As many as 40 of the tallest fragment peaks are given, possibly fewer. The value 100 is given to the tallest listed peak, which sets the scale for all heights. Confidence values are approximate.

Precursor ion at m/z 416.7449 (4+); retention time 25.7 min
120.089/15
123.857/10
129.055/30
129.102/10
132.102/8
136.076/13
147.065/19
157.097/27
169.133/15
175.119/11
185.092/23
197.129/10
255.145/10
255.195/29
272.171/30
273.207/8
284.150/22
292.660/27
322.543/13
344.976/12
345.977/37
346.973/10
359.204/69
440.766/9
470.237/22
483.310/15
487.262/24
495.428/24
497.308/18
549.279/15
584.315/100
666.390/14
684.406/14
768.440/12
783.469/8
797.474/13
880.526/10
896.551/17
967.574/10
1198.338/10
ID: SPVLKENKAIPQSPR, very high
Modified residues: none
Elemental formula: C73H126N22O22
Calculated monoisotopic mass: 1662.9417 Da
Explained intensity: 49%
Backbone bonds with an ion: 6 of 14
Protein: Proprotein convertase subtilisin/kexin type 7 (PCSK7, Q16549)
Location: 490-504
Observed mass: 1662.950 Da
Residues the ladder does not order: S1-P2, V3-I10
Peak labels: 175.12 [y1], 272.17 [y2], 359.20 [y3], 487.26 [y4], 584.32 [y5], 292.66 [y5++], 185.09 [b2], 255.15 [y2-NH3], 470.24 [y4-NH3], 284.15 [y5-NH3++], 157.10 [a2], 169.13 [int. PV-CO], 197.13 [int. PV]

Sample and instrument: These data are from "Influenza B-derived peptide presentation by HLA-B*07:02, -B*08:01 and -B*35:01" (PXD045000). Source species: Homo sapiens. Conditions of this sample: strain: C1R.B*35:01; material: B-lymphoblastoid cells; genotype: transfected with HLA-B*35:01; treatment: uninfected; extract: HLA class I peptides immunopurified with W6/32 antibody; fraction: pool 9. The analysis was done without digesting the sample with a protease. The peptides were measured on Q Exactive.